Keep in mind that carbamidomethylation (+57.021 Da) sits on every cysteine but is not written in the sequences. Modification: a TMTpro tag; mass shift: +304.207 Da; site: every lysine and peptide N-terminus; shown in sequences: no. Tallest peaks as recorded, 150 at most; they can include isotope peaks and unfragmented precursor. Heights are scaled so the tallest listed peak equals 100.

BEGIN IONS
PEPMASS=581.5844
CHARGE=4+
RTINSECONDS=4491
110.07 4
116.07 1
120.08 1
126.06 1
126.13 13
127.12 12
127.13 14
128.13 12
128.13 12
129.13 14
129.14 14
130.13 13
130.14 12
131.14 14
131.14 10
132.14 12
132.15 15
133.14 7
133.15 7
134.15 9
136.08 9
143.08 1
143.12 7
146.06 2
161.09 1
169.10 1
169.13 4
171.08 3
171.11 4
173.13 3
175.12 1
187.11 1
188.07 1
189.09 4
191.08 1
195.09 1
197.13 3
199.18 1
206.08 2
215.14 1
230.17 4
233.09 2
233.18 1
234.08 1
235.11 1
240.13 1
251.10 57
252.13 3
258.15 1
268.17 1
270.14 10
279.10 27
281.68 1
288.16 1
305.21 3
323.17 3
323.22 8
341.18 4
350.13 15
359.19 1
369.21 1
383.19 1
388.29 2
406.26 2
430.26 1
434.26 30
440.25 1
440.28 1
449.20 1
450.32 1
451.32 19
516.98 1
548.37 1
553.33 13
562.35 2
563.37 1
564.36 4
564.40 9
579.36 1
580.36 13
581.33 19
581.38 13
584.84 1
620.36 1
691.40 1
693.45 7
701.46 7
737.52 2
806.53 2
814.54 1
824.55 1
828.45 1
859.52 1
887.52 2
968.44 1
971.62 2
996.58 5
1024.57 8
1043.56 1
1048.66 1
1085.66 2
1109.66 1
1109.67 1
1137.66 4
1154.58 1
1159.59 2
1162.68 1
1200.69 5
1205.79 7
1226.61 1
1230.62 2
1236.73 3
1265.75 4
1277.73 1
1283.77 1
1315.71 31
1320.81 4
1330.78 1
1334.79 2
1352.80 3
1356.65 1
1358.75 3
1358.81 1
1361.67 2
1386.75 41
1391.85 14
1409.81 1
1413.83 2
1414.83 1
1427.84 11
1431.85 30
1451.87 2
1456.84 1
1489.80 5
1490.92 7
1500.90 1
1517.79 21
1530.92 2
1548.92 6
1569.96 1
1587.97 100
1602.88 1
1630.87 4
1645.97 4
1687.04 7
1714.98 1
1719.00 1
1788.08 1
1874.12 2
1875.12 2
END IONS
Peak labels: 451.32 y1, 693.45 y3, 806.53 y4, 737.52 b1, 824.55 b2, 971.62 b3, 1085.66 b4, 1200.69 b5, 1315.71 b6, 1386.75 b7, 1517.79 b8, 1630.87 b9, 562.35 y2-H2O, 281.68 y2-H2O++, 1358.75 a7, 1489.80 a8, 1602.88 a9, 120.08 Imm-F, 305.21 tag ion, 126.13 tag reporter, 127.12 tag reporter, 127.13 tag reporter, 128.13 tag reporter, 128.13 tag reporter, 129.13 tag reporter, 129.14 tag reporter, 130.13 tag reporter, 130.14 tag reporter, 131.14 tag reporter, 131.14 tag reporter, 132.14 tag reporter, 132.15 tag reporter, 133.14 tag reporter, 133.15 tag reporter, 134.15 tag reporter
Plausible peptides:
1. KSFNDDAMLIEK: 0.99
PTMs: only the fixed ones
Formula: C85[13C]21H174N18[15N]6O30S
Share of listed intensity explained: 37%
Cleavages seen: 10 of 11
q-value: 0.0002
Organism: Rattus norvegicus
Neutral mass: 2322.308 Da

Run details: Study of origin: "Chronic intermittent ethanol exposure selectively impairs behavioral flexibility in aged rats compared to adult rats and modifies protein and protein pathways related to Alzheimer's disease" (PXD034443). The sample was sourced from Rattus norvegicus. Sample conditions: material: hippocampus; time: young adult (8 weeks old at start); tmt mix: ethanol gavage and water gavage rats; fraction: 6. The digesting enzyme was trypsin. Data acquired on Q Exactive HF.